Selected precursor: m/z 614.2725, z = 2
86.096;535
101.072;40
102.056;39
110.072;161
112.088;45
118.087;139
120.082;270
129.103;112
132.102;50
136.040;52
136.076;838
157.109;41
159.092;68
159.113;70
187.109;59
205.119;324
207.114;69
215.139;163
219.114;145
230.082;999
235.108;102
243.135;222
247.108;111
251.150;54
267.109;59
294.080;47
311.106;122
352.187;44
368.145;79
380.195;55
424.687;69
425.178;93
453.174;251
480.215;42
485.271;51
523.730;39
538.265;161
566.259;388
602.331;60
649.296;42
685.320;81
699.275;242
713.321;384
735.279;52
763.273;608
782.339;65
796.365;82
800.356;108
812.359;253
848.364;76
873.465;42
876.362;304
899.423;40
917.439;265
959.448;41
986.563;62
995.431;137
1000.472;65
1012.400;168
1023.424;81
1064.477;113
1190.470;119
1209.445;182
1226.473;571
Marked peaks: 118.087 = y1 | 205.119 = y2 | 352.187 = y3 | 602.331 = y5 | 917.439 = y8 | 1064.477 = y9 | 311.106 = b2 | 763.273 = b6 | 876.362 = b7 | 1023.424 = b8 | 187.109 = y2-H2O | 899.423 = y8-H2O | 1000.472 = y9-CH4SO | 523.730 = y9-H2O(2+) | 247.108 = b2-CH4SO | 699.275 = b6-CH4SO | 812.359 = b7-CH4SO | 735.279 = a6 | 848.364 = a7 | 995.431 = a8 | 380.195 = int EHL | 453.174 = int GEEH | 86.096 = immonium L/I | 102.056 = immonium E | 110.072 = immonium H | 120.082 = immonium F | 136.076 = immonium Y
Rank 1: YM[Oxidation]GEEHLFSV [99%]
PTMs: oxidation on M2
Calculated monoisotopic mass: 1226.5278 Da
Matched intensity: 51%
Bond coverage: 7 of 9
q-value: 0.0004
Source protein: Heat shock protein 105 kDa (HSPH1, Q92598)
Protein's organism: Homo sapiens
Neutral mass: 1226.530 Da
Residues whose order the peaks leave open: G3-E5

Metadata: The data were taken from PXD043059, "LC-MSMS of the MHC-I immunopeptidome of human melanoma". The sample was prepared from Homo sapiens. Conditions of this sample: extract: MHC class I immunoprecipitated peptides. The samples were not digested with a protease. The data come from orbitrap.